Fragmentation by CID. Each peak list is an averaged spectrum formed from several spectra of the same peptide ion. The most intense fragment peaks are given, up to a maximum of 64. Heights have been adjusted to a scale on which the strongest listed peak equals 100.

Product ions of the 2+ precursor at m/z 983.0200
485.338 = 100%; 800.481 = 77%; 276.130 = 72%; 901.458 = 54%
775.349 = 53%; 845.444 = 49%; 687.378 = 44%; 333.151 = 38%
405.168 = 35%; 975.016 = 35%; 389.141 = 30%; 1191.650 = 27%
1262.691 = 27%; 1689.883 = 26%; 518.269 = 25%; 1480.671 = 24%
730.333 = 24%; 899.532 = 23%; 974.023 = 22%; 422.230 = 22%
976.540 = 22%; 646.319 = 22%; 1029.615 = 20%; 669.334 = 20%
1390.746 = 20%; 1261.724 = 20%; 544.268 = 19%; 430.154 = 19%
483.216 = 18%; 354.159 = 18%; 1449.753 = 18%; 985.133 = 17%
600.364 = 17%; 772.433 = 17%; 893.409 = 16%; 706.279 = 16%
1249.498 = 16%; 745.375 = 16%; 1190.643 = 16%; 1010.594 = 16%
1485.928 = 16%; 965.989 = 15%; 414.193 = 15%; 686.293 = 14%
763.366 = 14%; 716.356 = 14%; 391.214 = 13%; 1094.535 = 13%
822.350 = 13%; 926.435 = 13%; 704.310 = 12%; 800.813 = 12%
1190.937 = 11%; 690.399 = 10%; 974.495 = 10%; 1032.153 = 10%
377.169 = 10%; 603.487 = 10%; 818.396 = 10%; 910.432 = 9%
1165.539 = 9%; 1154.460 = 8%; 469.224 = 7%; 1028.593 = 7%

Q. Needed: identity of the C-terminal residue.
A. The residue is lysine (K).

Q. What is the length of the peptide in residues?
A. 17 residues in total.

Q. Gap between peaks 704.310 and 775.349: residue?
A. Difference 71.039, in line with alanine (A) (residue mass 71.037).

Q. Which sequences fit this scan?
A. FQELGEAYQVLSDPLKK, 99%

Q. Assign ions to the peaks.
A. {"b2+": 276.13, "a3+": 377.17, "b3+": 405.17, "y4+": 485.34, "b4+": 518.27, "y5+": 600.36, "b6-H2O+": 686.29, "y6+": 687.38, "b6+": 704.31, "y14-NH3++": 772.43, "b7+": 775.35, "y7+": 800.48, "y15++": 845.44, "y8+": 899.53, "b16-NH3++": 901.46, "prec-H2O++": 974.02, "prec-NH3++": 974.50, "y9-NH3+": 1010.59, "b10+": 1165.54, "y10+": 1190.64, "y11+": 1261.72, "y12+": 1390.75, "b13+": 1480.67, "y15+": 1689.88}